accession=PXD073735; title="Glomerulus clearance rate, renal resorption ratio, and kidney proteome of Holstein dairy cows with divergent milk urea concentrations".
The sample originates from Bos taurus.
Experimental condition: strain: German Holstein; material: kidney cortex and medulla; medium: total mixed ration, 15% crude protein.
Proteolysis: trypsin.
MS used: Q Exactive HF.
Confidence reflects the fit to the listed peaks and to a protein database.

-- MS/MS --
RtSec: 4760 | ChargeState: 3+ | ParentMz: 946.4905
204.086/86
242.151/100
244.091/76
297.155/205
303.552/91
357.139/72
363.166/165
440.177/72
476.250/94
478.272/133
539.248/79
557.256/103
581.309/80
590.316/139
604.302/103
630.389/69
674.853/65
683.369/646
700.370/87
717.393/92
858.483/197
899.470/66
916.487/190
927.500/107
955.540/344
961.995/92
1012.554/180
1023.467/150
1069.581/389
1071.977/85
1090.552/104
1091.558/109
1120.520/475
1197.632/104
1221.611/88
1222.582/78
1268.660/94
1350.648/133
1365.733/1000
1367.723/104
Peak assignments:
242.151: int QL
297.155: int QAP
357.139: int PSGD
363.166: b3
476.250: b4
478.272: y8^2+
557.256: int PSGDTV
590.316: y11-H2O^2+
604.302: b5
630.389: y5
674.853: y13-NH3^2+
683.369: y13^2+
700.370: b6-NH3
717.393: b6
858.483: y7
899.470: b8-NH3
916.487: b8
955.540: y8
1012.554: y9
1069.581: y10
1197.632: y11
1268.660: y12
1365.733: y13
Matches:
  SFQLQLQAPSGDTVPAQGGPPMTQLLR, probability 0.99
Chemical formula: C124H201N35O39S
Calculated mass: 2836.4542 Da
Error: -1.6 ppm
Bonds covered: 13 of 26
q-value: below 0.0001
Protein: AP-1 complex subunit gamma (AP1G2, F6QYT8)
Protein positions: 819-845
Organism: Bos taurus
Neutral mass: 2836.450 Da
Stretches of unproven order: S1-Q3, Q7-A8, P9-V14, P21-M22, T23-R27